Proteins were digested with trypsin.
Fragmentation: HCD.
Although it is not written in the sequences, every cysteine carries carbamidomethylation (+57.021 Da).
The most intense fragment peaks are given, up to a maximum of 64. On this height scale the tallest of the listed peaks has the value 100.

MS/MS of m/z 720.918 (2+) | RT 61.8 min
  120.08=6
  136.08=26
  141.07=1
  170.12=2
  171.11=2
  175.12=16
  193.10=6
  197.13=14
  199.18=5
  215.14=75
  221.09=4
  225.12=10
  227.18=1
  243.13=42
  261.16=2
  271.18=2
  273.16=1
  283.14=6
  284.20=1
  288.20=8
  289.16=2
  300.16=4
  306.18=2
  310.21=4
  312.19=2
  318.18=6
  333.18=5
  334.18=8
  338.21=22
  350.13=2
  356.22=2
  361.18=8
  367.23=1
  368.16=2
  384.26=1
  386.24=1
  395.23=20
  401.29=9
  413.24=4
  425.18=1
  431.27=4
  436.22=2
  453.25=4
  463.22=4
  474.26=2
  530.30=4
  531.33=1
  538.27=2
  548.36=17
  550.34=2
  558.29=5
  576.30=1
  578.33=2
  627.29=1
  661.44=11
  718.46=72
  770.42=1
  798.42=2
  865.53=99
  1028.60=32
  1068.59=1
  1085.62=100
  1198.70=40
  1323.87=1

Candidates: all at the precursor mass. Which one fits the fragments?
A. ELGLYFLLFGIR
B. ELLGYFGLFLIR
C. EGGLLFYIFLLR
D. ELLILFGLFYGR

B fits best. The matched b and y ions number 10 for A, 14 for B, 5 for C and 5 for D.

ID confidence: very strong
Identified fragments: 120.08 = immonium F; 136.08 = immonium Y; 171.11 = int. LG; 175.12 = y1; 193.10 = int. GY-CO; 199.18 = int. LL-CO; 215.14 = a2; 221.09 = int. GY; 225.12 = b2-H2O; 227.18 = int. LL; 243.13 = b2; 261.16 = int. LF; 271.18 = y2-NH3; 284.20 = int. LLG; 288.20 = y2; 318.18 = int. FGL; 334.18 = int. LGY; 338.21 = b3-H2O; 356.22 = b3; 368.16 = int. GYF; 384.26 = y3-NH3; 395.23 = b4-H2O; 401.29 = y3; 413.24 = b4; 425.18 = int. GYFG; 431.27 = int. GLFL; 531.33 = y4-NH3; 548.36 = y4; 558.29 = b5-H2O; 576.30 = b5; 661.44 = y5; 718.46 = y6; 865.53 = y7; 1028.60 = y8; 1068.59 = y9-NH3; 1085.62 = y9; 1198.70 = y10